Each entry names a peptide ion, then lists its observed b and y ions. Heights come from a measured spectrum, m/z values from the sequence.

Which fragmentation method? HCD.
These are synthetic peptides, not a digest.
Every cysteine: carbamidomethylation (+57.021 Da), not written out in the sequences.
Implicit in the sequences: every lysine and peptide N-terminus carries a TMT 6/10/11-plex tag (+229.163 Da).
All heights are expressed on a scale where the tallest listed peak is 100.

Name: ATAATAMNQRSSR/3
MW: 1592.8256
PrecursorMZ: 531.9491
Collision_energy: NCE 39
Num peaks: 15
175.119 67 y1
262.151 22 y2
301.207 33 b1
317.175 22 y5²⁺
349.183 33 y3
402.255 22 b2
473.292 67 b3
544.329 100 b4
561.278 11 y10²⁺
596.796 22 y11²⁺
623.332 22 b10²⁺
645.377 78 b5
647.320 56 y12²⁺
710.364 44 b12²⁺
716.414 78 b6

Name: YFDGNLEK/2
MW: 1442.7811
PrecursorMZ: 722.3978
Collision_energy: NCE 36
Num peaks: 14
376.276 54 y1
393.234 50 b1
505.318 24 y2
540.302 20 b2
618.402 16 y3
655.329 100 b3
712.350 9 b4
732.445 8 y4
789.467 82 y5
826.393 31 b5
904.494 25 y6
939.477 16 b6
1051.562 39 y7
1068.520 24 b7

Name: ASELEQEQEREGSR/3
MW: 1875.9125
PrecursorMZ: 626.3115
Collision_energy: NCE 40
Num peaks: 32
175.119 35 y1
262.151 4 y2
301.207 16 b1
302.662 18 y5²⁺
319.172 33 y3
367.183 4 y6²⁺
388.239 15 b2
431.212 21 y7²⁺
448.215 23 y4
495.734 2 y8²⁺
517.282 100 b3
559.763 22 y9²⁺
604.316 4 y5
624.284 5 y10²⁺
630.366 62 b4
680.826 15 y11²⁺
715.360 5 b10²⁺
733.359 1 y6
745.348 4 y12²⁺
759.409 55 b5
779.881 5 b11²⁺
788.864 13 y13²⁺
808.392 4 b12²⁺
851.908 17 b13²⁺
861.417 52 y7
887.467 15 b6
990.460 2 y8
1016.510 10 b7
1118.518 2 y9
1144.568 2 b8
1247.561 2 y10
1273.611 3 b9